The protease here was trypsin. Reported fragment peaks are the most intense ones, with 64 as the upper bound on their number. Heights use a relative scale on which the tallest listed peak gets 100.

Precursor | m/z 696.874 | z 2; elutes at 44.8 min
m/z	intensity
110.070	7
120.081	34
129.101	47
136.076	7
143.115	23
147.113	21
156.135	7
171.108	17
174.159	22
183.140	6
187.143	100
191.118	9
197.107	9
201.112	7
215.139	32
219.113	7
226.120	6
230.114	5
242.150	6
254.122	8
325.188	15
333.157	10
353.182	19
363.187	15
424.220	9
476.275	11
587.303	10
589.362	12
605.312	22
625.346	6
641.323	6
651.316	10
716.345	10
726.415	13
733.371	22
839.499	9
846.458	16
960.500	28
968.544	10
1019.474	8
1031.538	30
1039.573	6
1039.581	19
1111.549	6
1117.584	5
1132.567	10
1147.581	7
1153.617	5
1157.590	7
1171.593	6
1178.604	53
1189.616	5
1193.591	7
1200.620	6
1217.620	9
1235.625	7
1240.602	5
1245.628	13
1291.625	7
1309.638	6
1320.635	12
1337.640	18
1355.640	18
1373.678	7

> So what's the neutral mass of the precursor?
In daltons, 1391.733, from (m/z − 1.00728) × 2.

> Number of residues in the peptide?
Number of residues: 12.

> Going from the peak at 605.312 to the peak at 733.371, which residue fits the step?
The peaks are 128.059 apart, matching glutamine (Q) with residue mass 128.059.

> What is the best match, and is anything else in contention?
- TIFANIQEISEK (99%)

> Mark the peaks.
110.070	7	?
120.081	34	imm F
129.101	47	y1-H2O+
136.076	7	?
143.115	23	?
147.113	21	y1+
156.135	7	?
171.108	17	?
174.159	22	?
183.140	6	?
187.143	100	a2+
191.118	9	int FA-CO
197.107	9	?
201.112	7	?
215.139	32	b2+
219.113	7	int FA
226.120	6	?
230.114	5	?
242.150	6	int IQ
254.122	8	?
325.188	15	?
333.157	10	int FAN
353.182	19	?
363.187	15	y3+
424.220	9	?
476.275	11	y4+
587.303	10	y5-H2O+
589.362	12	?
605.312	22	y5+
625.346	6	?
641.323	6	?
651.316	10	?
716.345	10	y6-NH3+
726.415	13	?
733.371	22	y6+
839.499	9	?
846.458	16	y7+
960.500	28	y8+
968.544	10	?
1019.474	8	?
1031.538	30	y9+
1039.573	6	?
1039.581	19	?
1111.549	6	?
1117.584	5	b10+
1132.567	10	?
1147.581	7	?
1153.617	5	?
1157.590	7	?
1171.593	6	?
1178.604	53	y10+
1189.616	5	?
1193.591	7	?
1200.620	6	?
1217.620	9	?
1235.625	7	?
1240.602	5	?
1245.628	13	?
1291.625	7	?
1309.638	6	?
1320.635	12	?
1337.640	18	?
1355.640	18	?
1373.678	7	?